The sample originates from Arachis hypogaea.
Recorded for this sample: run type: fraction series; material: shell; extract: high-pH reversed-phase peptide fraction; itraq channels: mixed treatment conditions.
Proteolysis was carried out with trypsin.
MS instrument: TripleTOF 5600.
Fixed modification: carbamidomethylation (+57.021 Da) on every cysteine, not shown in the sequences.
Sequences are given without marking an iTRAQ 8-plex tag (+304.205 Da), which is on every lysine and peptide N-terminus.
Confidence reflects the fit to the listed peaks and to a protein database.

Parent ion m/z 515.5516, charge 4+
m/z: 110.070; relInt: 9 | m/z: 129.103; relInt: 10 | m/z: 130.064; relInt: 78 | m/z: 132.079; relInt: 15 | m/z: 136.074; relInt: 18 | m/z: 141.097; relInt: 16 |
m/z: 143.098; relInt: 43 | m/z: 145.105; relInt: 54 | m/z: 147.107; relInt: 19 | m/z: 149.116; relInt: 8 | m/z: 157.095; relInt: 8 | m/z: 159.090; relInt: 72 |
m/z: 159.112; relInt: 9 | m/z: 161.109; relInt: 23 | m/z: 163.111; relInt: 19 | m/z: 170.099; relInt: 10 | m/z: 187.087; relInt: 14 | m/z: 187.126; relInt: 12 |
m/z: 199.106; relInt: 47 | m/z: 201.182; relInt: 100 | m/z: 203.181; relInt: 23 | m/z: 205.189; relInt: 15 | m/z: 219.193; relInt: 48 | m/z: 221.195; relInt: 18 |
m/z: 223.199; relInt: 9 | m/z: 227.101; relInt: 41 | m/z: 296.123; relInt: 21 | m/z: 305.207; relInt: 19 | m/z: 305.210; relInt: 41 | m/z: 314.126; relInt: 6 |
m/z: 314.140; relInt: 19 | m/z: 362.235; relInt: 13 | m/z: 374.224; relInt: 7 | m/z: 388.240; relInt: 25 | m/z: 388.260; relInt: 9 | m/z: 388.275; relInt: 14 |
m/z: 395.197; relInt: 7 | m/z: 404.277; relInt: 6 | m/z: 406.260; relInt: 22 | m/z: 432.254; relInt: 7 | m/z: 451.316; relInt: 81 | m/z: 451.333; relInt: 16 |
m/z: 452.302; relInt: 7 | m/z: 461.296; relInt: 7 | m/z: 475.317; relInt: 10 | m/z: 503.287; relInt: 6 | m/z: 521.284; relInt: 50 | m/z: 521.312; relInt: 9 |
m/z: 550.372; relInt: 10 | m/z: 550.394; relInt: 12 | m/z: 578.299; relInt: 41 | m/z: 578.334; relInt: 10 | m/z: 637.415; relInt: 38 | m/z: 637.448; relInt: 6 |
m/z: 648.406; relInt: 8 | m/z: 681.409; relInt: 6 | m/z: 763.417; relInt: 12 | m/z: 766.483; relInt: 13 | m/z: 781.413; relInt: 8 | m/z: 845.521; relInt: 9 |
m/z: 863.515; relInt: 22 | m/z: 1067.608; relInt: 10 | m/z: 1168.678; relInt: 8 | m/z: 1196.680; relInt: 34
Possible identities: {"TN(deam)GWKPESVK": 0.99}
Formula: C72[13C]21H151N22[15N]3O26 | Precursor error: -5.1 ppm | Cleavages seen: 8 of 9 | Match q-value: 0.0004 | Observed mass: 2058.177 Da | Residues the ladder does not order: P6-E7
Matched peaks: Imm-W (159.09), cleaved tag (305.21), b1 (406.26), y5²⁺ (432.25), y1 (451.32), b2 (521.28), y2 (550.39), b3 (578.30), y3 (637.42), y6²⁺ (648.41), y5 (863.52), b5 (1196.68)